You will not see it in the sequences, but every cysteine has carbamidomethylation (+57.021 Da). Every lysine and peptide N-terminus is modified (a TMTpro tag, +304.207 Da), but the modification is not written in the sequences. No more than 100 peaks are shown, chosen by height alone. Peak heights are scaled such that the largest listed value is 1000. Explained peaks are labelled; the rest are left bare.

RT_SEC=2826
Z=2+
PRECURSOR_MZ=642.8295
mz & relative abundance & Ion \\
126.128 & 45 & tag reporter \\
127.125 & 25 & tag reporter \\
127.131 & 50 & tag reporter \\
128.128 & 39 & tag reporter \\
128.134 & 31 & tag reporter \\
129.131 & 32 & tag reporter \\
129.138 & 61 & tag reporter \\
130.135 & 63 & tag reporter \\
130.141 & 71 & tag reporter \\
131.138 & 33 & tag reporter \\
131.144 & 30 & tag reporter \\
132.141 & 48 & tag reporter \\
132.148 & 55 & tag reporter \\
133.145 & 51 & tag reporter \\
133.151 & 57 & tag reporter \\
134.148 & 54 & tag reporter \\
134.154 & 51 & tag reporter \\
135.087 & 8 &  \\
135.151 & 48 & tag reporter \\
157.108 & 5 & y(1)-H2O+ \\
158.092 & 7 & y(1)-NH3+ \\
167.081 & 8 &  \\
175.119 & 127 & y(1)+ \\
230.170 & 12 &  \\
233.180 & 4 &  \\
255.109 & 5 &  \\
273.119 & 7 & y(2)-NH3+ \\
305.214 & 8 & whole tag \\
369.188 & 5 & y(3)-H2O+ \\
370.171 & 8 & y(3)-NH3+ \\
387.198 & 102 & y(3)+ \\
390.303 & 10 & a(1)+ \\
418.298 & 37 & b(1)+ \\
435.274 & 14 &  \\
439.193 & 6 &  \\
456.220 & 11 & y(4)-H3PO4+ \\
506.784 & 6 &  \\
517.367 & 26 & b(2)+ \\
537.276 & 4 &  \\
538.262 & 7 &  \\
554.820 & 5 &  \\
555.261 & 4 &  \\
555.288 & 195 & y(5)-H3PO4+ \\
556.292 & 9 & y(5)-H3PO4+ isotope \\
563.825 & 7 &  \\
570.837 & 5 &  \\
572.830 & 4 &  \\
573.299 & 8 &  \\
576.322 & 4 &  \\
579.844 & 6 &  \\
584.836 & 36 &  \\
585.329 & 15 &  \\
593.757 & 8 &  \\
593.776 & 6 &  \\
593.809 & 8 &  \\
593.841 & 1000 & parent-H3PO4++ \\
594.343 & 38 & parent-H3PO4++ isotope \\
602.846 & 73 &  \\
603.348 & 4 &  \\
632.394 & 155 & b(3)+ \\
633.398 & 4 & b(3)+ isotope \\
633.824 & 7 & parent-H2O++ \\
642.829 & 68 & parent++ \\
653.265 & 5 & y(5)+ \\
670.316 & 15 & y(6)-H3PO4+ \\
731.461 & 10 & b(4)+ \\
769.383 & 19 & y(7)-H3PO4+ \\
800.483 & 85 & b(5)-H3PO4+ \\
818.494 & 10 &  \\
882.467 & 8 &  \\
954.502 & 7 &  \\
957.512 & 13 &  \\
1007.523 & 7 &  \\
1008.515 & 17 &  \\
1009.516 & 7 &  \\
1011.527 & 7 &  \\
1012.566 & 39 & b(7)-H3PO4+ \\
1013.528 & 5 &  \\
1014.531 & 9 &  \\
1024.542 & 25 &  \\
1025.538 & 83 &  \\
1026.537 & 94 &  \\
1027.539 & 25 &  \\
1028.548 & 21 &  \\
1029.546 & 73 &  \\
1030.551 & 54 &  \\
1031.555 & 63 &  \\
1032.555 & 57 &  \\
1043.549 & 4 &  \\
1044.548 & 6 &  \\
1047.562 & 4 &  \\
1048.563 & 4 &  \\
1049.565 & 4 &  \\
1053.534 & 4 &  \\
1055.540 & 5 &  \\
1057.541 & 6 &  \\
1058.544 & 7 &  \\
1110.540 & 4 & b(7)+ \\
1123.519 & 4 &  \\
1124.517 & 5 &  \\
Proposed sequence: LVDVS(+79.97)PDR
Match confidence: almost certain, 99%
Modified residues: phosphorylation on S5; Molecular formula: C46[13C]7H91N12[15N]2O20P; Theoretical neutral mass: 1283.6447 Da; Matched intensity: 76%; Bond coverage: 6 of 7; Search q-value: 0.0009; Source protein: G2 and S phase-expressed protein 1 (GTSE1, Q9NYZ3); Protein positions: 590-597; Organism: Homo sapiens

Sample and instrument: Sample origin: Homo sapiens. Recorded for this sample: run type: fraction series; extract: Fe-NTA phosphopeptide enrichment; fraction: 2. The digest was prepared with trypsin. Mass spectrometer Orbitrap Ascend, fragmentation HCD.